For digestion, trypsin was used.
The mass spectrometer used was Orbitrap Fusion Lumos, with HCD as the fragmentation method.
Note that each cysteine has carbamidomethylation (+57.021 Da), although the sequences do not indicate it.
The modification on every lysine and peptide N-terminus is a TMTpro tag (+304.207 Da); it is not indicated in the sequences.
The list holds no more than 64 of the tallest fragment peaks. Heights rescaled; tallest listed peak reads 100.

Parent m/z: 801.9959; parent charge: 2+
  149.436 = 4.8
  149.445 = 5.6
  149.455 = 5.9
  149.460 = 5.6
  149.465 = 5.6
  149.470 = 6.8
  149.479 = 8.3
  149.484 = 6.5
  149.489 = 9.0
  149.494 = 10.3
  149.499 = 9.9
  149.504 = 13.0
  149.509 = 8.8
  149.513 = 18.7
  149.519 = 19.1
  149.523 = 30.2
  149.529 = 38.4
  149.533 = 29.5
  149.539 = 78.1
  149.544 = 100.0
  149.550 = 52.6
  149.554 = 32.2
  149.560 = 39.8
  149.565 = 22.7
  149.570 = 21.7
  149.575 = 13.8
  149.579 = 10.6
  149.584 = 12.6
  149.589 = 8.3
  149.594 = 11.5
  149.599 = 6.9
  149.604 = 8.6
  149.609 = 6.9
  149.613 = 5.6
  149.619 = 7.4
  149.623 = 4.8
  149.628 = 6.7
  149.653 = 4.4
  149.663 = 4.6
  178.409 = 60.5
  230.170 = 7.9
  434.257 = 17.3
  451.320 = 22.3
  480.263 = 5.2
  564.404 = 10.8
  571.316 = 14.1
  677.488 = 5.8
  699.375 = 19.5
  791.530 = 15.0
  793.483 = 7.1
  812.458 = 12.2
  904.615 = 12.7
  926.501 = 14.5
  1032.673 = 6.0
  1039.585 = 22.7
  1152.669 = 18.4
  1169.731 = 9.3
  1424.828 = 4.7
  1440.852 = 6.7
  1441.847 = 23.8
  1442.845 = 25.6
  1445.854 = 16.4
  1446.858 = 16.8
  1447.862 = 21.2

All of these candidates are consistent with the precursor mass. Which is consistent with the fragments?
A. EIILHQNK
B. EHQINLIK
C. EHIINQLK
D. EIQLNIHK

Which one? B, EHQINLIK. Looking at matched b and y ions, we get 4 for A, 14 for B, 8 for C and 4 for D.

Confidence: high, 99%
What each peak is: {"434.257": "b1", "451.320": "y1", "564.404": "y2", "571.316": "b2", "677.488": "y3", "699.375": "b3", "791.530": "y4", "793.483": "prec-NH3++", "812.458": "b4", "904.615": "y5", "926.501": "b5", "1032.673": "y6", "1039.585": "b6", "1152.669": "b7", "1169.731": "y7"}